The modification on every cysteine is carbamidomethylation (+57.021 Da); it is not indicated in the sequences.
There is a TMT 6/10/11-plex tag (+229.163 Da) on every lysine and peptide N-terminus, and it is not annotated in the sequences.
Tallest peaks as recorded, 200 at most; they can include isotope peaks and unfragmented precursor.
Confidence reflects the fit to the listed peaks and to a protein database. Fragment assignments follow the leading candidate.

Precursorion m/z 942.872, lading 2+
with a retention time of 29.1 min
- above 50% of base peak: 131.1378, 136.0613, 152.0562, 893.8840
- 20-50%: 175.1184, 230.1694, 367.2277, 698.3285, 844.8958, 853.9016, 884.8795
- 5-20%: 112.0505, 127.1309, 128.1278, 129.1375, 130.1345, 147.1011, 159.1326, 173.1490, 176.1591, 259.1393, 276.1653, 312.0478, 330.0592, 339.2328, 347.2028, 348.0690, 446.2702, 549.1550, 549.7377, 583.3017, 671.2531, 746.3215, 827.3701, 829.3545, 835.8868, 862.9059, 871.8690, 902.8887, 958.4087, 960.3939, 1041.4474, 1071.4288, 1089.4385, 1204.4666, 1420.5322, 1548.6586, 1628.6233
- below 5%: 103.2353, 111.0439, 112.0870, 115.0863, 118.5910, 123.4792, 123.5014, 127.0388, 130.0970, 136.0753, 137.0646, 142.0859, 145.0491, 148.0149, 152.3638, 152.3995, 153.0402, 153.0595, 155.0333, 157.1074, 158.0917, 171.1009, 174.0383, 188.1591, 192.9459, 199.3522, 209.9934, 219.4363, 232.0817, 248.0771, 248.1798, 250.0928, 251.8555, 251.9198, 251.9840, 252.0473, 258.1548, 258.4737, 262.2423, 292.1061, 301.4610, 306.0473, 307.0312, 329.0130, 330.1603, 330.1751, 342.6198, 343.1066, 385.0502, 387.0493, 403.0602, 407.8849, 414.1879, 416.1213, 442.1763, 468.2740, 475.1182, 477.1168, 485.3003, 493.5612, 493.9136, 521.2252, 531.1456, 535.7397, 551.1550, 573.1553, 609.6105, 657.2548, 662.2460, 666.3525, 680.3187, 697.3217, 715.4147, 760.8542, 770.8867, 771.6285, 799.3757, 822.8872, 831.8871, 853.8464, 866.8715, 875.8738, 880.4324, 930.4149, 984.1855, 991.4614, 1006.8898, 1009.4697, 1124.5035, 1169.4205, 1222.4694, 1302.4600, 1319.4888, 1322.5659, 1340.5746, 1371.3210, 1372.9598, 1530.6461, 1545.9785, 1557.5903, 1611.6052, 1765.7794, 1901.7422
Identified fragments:
112.0870 imm(R-NH3)
127.1309 tag reporter
128.1278 tag reporter
129.1375 tag reporter
130.1345 tag reporter
131.1378 tag reporter
136.0753 imm(Y)
157.1074 y1-H2O
158.0917 y1-NH3
175.1184 y1
230.1694 whole tag
258.1548 y2-H2O
259.1393 y2-NH3
276.1653 y2
330.1751 y3-NH3
339.2328 a1
347.2028 y3
367.2277 b1
446.2702 y4
468.2740 b2
521.2252 b7-H3PO4^2
549.7377 b8-H3PO4^2
583.3017 b3
671.2531 b9-H3PO4^2
680.3187 b4-H2O
698.3285 b4
746.3215 y6
799.3757 a5
827.3701 b5
829.3545 y7-H3PO4
893.8840 parent-H3PO4^2
930.4149 a6
958.4087 b6
960.3939 y8-H3PO4
1041.4474 b7-H3PO4
1089.4385 y9-H3PO4
1204.4666 y10-H3PO4
1319.4888 y11-H3PO4
1420.5322 y12-H3PO4
Peptide: HTDDEMT(ph)GY(ph)VATR (confidence 99%)
Elemental formula: C69[13C]4H116N19[15N]O32P2S | Theoretical neutral mass: 1883.7365 Da | Cleavages seen: 11 of 12 | Protein match: Mitogen-activated protein kinase 14 (MAPK14, Q16539) | Protein positions: 174-186 | Observed mass: 1883.729 Da

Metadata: Biological source: Homo sapiens. The study characterises how the WEE1 inhibitor AZD1775 changes tyrosine and motif-specific serine/threonine phosphorylation in glioblastoma patient-derived xenograft lines. Tumour tissue samples were TMT-labelled and multiplexed, then phosphopeptides were enriched and measured by LC-MS/MS, so each run holds several treatment conditions. Conditions of this sample: strain: patient-derived xenograft line GBM12; material: glioblastoma xenograft tumour tissue; health: glioblastoma; method: TMT5plex labelling. Digested with trypsin. Note that fragmentation was by HCD.